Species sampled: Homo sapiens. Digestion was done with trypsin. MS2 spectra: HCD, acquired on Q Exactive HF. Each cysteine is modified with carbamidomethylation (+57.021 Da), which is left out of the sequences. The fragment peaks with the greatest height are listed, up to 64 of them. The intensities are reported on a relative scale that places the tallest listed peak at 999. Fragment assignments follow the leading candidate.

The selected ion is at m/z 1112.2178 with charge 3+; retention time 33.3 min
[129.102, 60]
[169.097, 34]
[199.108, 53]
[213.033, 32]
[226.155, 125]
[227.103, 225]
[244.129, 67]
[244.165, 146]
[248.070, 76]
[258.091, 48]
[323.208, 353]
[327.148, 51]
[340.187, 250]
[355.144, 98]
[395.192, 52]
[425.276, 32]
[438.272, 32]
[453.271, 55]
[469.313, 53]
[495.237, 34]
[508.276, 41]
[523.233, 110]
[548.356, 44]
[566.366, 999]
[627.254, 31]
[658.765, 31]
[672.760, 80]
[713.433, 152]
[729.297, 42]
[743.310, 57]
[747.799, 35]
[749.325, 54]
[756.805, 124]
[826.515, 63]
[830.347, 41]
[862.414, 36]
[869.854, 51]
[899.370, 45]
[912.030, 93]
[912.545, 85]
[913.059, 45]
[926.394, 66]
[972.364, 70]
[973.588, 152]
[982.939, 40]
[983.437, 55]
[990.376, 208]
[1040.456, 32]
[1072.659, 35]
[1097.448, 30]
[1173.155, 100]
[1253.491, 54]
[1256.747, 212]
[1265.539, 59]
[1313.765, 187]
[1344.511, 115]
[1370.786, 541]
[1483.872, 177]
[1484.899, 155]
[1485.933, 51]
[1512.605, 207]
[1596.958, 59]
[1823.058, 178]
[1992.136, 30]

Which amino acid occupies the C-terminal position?
That is lysine (K).

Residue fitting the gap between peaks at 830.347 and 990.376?
The spacing comes out at 160.029. That corresponds to cysteine (C) with carbamidomethylation, residue mass 160.031.

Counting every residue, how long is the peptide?
It contains 30 residues.

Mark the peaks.
y5 = 566.37 | y13 = 1370.79 | int. PPK = 323.21 | int. PEL = 340.19 | int. PE = 227.10 | y11 = 1256.75 | b8 = 990.38 | b13 = 1512.61 | y12 = 1313.77 | y17 = 1823.06 | y14 = 1483.87 | y8 = 973.59 | y6 = 713.43 | y2 = 244.17 | y2-18 = 226.16 | b13^2+ = 756.81 | b11 = 1344.51 | int. PPCPA = 523.23 | y22^2+ = 1173.16 | int. CPP = 355.14 | y17^2+ = 912.03 | b11^2+ = 672.76 | b2 = 248.07 | b8-18 = 972.36 | int. DK = 244.13 | b16^2+ = 926.39 | y7 = 826.52 | y1-18 = 129.10 | y15 = 1596.96 | int. PELL = 453.27 | b17^2+ M+1 = 983.44 | y4 = 469.31 | int. PE-28 = 199.11 | int. PAPE = 395.19 | b15^2+ = 869.85 | int. CP = 258.09 | b6 = 729.30 | b7 = 830.35 | int. PAPEL = 508.28 | b17^2+ = 982.94 | b13-18^2+ = 747.80 | y9 = 1072.66 | int. PA = 169.10

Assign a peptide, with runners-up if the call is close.
SCDKTHTCPPCPAPELLGGPSVFLFPPKPK
Chance of being right: 0.99

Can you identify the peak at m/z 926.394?
The ion at m/z 926.394 is b16^2+, corresponding to the first 16 residues (SCDKTHTCPPCPAPEL), charge 2+.